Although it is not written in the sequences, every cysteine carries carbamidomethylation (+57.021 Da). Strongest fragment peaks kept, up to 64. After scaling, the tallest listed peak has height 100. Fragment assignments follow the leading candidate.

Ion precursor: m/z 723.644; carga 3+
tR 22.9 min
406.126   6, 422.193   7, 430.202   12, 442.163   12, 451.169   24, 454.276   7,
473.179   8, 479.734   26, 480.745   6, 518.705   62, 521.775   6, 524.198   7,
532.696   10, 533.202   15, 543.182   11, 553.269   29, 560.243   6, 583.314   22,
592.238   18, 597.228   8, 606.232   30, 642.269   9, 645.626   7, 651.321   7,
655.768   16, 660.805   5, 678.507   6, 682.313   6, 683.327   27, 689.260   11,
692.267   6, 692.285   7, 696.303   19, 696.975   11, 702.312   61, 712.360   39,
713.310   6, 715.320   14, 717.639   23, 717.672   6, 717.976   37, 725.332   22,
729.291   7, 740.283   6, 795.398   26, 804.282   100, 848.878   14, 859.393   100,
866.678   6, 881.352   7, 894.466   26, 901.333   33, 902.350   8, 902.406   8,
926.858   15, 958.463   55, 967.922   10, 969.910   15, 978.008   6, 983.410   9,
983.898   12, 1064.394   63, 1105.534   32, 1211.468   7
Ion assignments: y4 = 454.276; y5 +E = 583.314; y6 +E = 712.360; y7 +M(+15.99) = 859.393; y7²⁺ = 430.202; y8 +V = 958.463; y8²⁺ = 479.734; y9 +F = 1105.534; y9²⁺ = 553.269; y11²⁺ +PY = 683.327; y14²⁺ +TDD = 848.878; y16²⁺ +TH = 967.922; y16³⁺ = 645.626; b4 = 473.179; b6 +TD = 689.260; b7 +D = 804.282; b8 +P = 901.333; b8²⁺ = 451.169; b9 +Y = 1064.394; b9²⁺ = 532.696; b10 +F = 1211.468; b10²⁺ = 606.232; b11²⁺ +V = 655.768; b12²⁺ +M(+15.99) = 729.291; b15²⁺ +EEH = 926.858; b16²⁺ +L = 983.410; y7-CH4SO = 795.398; y8-CH4SO = 894.466; b7-CH4SO = 740.283; b8-H2O²⁺ = 442.163; b10-H2O²⁺ = 597.228; p-CH4SO³⁺ = 702.312; p-H2O³⁺ = 717.639; p-NH3³⁺ = 717.976; int(M(+15.99)EE) = 406.126; int(M(+15.99)EEH) = 543.182
Call: SM(+15.99)THTDDPYFVM(+15.99)EEHLGK
Est. probability: 99%
Other possibilities: -
Theoretical neutral mass: 2167.9191 Da
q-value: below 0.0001

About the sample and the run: Origin (species): Flavobacterium sp. F52. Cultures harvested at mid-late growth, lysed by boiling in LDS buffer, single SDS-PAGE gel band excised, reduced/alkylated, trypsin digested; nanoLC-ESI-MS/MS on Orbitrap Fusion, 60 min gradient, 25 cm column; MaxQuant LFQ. Experimental condition: strain: DSM2064 (UW101); material: whole cells; medium: minimal A medium with xyloglucan. Proteins were cut into peptides with trypsin. For these measurements the instrument was Orbitrap Fusion.